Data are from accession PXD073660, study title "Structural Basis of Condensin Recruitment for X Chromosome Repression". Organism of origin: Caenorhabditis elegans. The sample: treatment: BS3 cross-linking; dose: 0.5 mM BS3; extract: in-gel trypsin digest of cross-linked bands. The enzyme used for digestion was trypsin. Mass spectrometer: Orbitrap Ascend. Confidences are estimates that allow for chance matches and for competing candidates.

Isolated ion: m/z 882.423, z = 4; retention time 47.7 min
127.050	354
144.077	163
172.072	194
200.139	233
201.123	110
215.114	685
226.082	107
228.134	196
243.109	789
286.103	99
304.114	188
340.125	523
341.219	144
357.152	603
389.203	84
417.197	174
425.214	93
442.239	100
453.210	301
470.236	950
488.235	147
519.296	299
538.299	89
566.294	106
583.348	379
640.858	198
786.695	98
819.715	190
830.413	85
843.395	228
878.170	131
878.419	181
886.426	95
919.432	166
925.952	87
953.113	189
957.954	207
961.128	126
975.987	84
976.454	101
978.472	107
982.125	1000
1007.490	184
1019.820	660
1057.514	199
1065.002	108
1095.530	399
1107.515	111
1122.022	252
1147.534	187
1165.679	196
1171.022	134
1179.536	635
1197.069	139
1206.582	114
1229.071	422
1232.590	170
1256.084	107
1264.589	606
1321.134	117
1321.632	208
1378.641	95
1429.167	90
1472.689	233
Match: [Carbamidomethyl]-NANLISTDIAVDNDVNM[Oxidation]EEDDKPGPSRPATVR (confidence 45%)
Peak assignments: 982.125 (y27^3+), 470.236 (b4), 243.109 (b2), 215.114 (a2), 1019.820 (y28^3+), 1179.536 (y21^2+), 1264.589 (y23^2+), 357.152 (b3), 340.125 (b3-NH3), 1229.071 (y22^2+), 1095.530 (y30^3+), 583.348 (y11^2+), 453.210 (b4-NH3), 519.296 (y10^2+), 1122.022 (y20^2+), 200.139 (internal NL-CO), 1472.689 (y27^2+), 843.395 (y23^3+), 1321.632 (y24^2+ 13C), 957.954 (y17^2+), 1057.514 (y29^3+), 640.858 (y12^2+), 1165.679 (y11), 228.134 (internal NL), 172.072 (b1), 819.715 (y22^3+), 953.113 (y26^3+), 304.114 (internal STD), 1147.534 (y21-CH4SO^2+), 1007.490 (y18^2+), 878.419 (prec-NH3^4+ 13C), 417.197 (internal ISTD), 1232.590 (y23-CH4SO^2+), 919.432 (y25^3+), 144.077 (a1), 341.219 (internal NLI), 1197.069 (y22-CH4SO^2+), 1171.022 (y21-NH3^2+), 878.170 (prec-NH3^4+), 1321.134 (y24^2+), 201.123 (internal IS), 1065.002 (y19^2+), 1256.084 (y23-NH3^2+), 226.082 (b2-NH3), 566.294 (b5-NH3), 442.239 (a4), 286.103 (internal STD-H2O), 786.695 (y21^3+), 886.426 (b8), 1378.641 (y25^2+), 1429.167 (y26^2+), 925.952 (y17-CH4SO^2+)